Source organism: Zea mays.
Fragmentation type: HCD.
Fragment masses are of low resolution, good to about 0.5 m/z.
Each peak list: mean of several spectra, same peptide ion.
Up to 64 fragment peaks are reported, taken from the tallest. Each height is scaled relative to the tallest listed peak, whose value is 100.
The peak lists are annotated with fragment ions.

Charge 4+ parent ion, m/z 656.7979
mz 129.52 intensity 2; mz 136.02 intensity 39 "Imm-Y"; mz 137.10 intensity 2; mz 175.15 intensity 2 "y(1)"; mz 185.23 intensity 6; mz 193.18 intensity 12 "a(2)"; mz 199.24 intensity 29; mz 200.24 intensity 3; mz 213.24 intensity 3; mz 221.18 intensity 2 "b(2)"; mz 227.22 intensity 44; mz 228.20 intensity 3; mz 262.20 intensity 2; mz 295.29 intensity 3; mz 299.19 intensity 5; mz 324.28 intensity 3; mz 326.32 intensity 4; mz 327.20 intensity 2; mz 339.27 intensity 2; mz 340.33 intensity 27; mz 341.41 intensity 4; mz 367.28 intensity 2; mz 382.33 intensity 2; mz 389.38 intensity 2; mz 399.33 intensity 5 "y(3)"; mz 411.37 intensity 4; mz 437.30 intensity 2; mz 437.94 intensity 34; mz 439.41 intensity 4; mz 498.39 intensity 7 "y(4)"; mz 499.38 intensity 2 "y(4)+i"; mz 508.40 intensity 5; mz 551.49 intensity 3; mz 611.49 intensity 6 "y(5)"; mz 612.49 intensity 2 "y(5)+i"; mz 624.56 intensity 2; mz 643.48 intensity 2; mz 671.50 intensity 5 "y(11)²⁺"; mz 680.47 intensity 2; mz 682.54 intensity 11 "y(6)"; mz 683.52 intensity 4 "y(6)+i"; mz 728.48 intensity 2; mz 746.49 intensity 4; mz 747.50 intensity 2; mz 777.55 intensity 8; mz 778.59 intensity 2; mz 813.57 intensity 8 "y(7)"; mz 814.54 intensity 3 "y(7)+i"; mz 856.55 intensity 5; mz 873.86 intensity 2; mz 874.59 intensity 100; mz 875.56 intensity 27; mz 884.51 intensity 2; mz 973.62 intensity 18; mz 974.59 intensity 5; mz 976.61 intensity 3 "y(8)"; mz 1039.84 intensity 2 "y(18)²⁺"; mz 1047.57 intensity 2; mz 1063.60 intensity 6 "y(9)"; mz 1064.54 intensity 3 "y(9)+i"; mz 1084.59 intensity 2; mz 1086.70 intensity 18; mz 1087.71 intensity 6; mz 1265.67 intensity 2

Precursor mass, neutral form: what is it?
Result 2623.162 Da; calc: (m/z − 1.00728) × 4.

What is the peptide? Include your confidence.
GYYYADLGHENFMSYMALVHSR
Probability correct: 99%

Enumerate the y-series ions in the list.
y1, y3, y4, y5, y6, y7, y8, y9, y11 and y18.

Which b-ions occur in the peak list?
b2.